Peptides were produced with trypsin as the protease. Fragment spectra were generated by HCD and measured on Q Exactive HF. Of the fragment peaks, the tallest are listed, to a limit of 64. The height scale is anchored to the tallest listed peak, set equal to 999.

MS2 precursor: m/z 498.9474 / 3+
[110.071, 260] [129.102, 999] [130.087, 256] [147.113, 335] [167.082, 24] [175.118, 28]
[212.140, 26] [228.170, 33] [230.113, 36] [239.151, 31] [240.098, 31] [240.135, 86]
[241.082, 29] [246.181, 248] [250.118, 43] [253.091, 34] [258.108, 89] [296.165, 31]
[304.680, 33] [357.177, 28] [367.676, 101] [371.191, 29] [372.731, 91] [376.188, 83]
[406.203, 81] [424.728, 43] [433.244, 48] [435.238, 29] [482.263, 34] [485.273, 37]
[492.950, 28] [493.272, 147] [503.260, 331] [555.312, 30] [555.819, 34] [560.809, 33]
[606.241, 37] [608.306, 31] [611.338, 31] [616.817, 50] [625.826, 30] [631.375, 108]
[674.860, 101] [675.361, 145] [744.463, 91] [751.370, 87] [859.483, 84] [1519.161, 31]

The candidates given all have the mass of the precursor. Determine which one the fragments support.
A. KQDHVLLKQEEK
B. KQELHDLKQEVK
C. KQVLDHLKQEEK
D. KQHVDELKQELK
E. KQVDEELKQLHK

KQELHDLKQEVK (B).

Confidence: confident, 99%
Ion assignments: 110.071: imm H, 129.102: y1-H2O, 130.087: y1-NH3, 147.113: y1, 228.170: y2-H2O, 230.113: internal QE-CO, 239.151: b2-H2O, 240.098: internal QE-H2O, 240.135: b2-NH3, 246.181: y2, 253.091: internal HD, 258.108: internal QE, 357.177: internal QEV, 367.676: b6-NH3²⁺, 371.191: internal QEL, 372.731: y6²⁺, 376.188: b6²⁺, 482.263: b4-NH3, 485.273: y4-H2O, 492.950: precursor-H2O³⁺, 493.272: precursor-NH3³⁺, 555.312: y9²⁺, 560.809: b9²⁺, 616.817: b10-NH3²⁺, 631.375: y5, 674.860: b11²⁺, 675.361: y11-NH3²⁺, 744.463: y6, 751.370: b6, 859.483: y7